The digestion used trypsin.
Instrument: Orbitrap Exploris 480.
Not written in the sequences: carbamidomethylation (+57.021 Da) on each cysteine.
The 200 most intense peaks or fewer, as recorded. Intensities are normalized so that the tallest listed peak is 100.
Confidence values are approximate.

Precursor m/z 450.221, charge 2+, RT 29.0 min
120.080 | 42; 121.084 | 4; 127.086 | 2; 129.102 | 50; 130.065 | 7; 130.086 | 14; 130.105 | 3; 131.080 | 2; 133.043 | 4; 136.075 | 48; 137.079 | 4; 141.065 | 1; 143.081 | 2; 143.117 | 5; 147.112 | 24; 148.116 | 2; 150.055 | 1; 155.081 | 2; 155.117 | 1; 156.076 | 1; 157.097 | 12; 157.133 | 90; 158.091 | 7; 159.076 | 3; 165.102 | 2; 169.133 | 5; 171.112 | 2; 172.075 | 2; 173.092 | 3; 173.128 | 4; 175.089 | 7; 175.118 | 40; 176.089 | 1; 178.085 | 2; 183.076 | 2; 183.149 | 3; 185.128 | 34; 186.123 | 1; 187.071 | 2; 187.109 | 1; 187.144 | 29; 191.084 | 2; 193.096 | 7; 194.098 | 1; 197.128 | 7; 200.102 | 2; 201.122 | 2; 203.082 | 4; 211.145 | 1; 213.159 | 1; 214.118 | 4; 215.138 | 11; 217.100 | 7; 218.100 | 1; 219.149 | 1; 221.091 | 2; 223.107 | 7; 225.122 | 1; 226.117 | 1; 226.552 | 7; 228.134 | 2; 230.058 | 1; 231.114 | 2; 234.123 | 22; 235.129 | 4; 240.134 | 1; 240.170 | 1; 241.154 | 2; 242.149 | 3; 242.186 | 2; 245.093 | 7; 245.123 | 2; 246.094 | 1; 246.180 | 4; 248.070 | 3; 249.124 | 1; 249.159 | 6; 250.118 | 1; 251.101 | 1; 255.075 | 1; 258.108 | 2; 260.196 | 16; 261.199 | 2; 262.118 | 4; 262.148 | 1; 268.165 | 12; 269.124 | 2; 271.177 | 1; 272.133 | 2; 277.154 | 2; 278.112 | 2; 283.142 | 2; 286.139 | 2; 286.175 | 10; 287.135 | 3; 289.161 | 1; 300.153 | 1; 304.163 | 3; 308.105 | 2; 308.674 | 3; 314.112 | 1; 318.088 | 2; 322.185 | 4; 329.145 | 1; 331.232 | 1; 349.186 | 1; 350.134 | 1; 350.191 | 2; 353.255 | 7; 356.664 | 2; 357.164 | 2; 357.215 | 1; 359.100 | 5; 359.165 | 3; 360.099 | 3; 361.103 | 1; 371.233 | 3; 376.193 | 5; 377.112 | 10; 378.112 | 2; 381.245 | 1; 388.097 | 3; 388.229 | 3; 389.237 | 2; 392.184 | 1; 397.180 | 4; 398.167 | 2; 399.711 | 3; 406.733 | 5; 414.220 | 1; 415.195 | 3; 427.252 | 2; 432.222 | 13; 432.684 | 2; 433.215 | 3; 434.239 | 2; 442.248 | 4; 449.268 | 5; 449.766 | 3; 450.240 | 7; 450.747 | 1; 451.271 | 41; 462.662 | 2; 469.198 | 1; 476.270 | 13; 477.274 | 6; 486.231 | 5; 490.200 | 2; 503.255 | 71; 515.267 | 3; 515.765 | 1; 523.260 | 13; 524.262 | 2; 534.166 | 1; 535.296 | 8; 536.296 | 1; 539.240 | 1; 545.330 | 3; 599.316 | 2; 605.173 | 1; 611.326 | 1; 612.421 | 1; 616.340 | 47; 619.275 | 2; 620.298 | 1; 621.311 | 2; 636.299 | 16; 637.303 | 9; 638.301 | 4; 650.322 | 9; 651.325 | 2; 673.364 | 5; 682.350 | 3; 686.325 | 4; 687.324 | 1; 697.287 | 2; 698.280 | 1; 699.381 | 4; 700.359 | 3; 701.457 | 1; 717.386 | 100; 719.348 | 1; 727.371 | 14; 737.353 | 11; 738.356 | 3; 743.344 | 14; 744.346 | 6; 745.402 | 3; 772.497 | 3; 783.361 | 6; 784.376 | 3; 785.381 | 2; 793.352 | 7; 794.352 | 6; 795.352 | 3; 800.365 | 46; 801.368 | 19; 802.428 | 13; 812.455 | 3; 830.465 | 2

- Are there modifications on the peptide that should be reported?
  No, nothing to report.

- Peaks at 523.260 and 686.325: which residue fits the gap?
  The peaks are 163.065 apart, matching tyrosine (Y) with residue mass 163.063.

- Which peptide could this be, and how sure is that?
  VGGYFNSR
Reliability: firm, 99%

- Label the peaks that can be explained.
  175.118 y1 +R, 262.148 y2 +S, 376.193 y3 +N, 523.260 y4 +F, 686.325 y5 +Y, 743.344 y6 +G, 800.365 y7 +G, 157.097 b2 +VG, 214.118 b3 +G, 158.091 y1-NH3, 245.123 y2-NH3, 129.102 a2, 186.123 a3, 278.112 int. GGY, 120.080 imm(F), 136.075 imm(Y), 121.084 imm(F) isotope, 130.105 a2 isotope, 137.079 imm(Y) isotope, 524.262 y4 isotope, 687.324 y5 isotope, 744.346 y6 isotope, 801.368 y7 isotope

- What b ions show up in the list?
  b2 and b3.

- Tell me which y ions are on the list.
  y1, y2, y3, y4, y5, y6 and y7.

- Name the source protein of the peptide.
  MiaB-like tRNA modifying enzyme (Ferpe_1078, H9UCE0), residues 113 to 120.